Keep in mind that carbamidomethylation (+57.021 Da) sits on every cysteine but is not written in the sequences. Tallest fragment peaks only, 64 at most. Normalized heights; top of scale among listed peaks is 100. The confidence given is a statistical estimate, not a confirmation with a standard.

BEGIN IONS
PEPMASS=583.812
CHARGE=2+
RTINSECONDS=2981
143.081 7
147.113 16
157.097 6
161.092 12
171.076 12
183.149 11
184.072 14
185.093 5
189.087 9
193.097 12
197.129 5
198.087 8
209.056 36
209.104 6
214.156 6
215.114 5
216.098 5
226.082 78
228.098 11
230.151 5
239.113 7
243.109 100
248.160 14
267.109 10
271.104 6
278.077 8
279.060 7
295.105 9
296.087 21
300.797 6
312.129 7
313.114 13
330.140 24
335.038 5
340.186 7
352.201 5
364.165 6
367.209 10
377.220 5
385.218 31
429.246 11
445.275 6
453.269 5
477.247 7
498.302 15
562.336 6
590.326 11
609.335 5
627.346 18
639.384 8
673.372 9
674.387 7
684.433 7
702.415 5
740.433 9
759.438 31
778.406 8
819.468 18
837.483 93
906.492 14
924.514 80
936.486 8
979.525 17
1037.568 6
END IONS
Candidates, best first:
1. NQSPIELHTK (confidence 0.99)
Theoretical neutral mass: 1165.6091 Da
Intensity explained: 61%
Bond coverage: 8 of 9
Ions assigned:
- 147.113: y1
- 248.160: y2
- 385.218: y3
- 498.302: y4
- 627.346: y5
- 740.433: y6
- 837.483: y7
- 924.514: y8
- 243.109: b2
- 330.140: b3
- 230.151: y2-H2O
- 367.209: y3-H2O
- 609.335: y5-H2O
- 819.468: y7-H2O
- 226.082: b2-NH3
- 312.129: b3-H2O
- 313.114: b3-NH3
- 215.114: a2
- 157.097: int(SP-CO)
- 185.093: int(SP)
- 198.087: int(QS-H2O)
- 216.098: int(QS)
- 239.113: int(HT)
- 340.186: int(PIE)
- 453.269: int(PIEL)
- 590.326: int(PIELH)

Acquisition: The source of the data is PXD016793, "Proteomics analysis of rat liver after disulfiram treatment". Source organism: Rattus norvegicus. Sample details: strain: Sprague-Dawley; material: liver; treatment: none (standard diet alone); dose: 0 mg/kg body weight; medium: standard diet; time: 12 weeks. The peptides come from proteins digested with trypsin. Fragmentation was carried out by HCD, with Q Exactive as the instrument.